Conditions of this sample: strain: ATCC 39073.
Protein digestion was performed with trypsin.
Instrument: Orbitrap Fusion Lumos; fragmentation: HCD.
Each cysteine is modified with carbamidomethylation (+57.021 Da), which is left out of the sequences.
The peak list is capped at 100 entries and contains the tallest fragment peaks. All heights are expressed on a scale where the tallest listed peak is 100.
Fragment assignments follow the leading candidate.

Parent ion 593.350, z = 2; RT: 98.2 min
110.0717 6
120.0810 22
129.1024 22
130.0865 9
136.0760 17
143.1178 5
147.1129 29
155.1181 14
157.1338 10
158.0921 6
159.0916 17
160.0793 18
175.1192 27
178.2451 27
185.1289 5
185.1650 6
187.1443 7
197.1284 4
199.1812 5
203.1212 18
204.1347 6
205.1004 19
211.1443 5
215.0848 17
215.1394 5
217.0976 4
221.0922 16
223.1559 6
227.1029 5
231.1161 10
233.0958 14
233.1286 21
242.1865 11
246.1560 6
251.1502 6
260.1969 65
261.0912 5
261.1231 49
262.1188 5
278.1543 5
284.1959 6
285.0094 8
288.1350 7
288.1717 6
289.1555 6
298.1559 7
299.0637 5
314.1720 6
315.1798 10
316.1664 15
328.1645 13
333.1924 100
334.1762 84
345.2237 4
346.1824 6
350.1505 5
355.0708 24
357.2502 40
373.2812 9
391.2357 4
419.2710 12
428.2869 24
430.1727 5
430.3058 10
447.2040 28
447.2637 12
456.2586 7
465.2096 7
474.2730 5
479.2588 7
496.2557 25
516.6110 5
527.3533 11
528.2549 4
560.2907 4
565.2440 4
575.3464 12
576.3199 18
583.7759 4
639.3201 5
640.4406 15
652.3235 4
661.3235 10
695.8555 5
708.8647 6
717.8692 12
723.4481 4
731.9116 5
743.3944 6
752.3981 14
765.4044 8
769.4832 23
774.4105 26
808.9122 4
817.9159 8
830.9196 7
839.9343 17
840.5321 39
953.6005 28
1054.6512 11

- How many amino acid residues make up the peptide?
  Length: 11 residues.

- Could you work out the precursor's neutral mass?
  1184.685 Da; that is (m/z − 1.00728) times 2.

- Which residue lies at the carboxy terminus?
  K, that is, lysine.

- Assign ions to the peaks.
  129.1024: y1-H2O | 130.0865: y1-NH3 | 147.1129: y1 | 205.1004: a2 | 215.0848: b2-H2O | 233.0958: b2 | 242.1865: y2-H2O | 260.1969: y2 | 284.1959: internal-LVA | 314.1720: internal-LAE | 346.1824: b3 | 357.2502: y3 | 428.2869: y4 | 527.3533: y5 | 640.4406: y6 | 769.4832: y7 | 953.6005: y9 | 1054.6512: y10

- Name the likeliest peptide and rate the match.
  MTLAELVAPLK
Probability correct: 99%
Not ruled out: n/a

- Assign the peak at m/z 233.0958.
  m/z 233.0958 corresponds to b2, i.e. the first 2 residues (MT), charge 1+.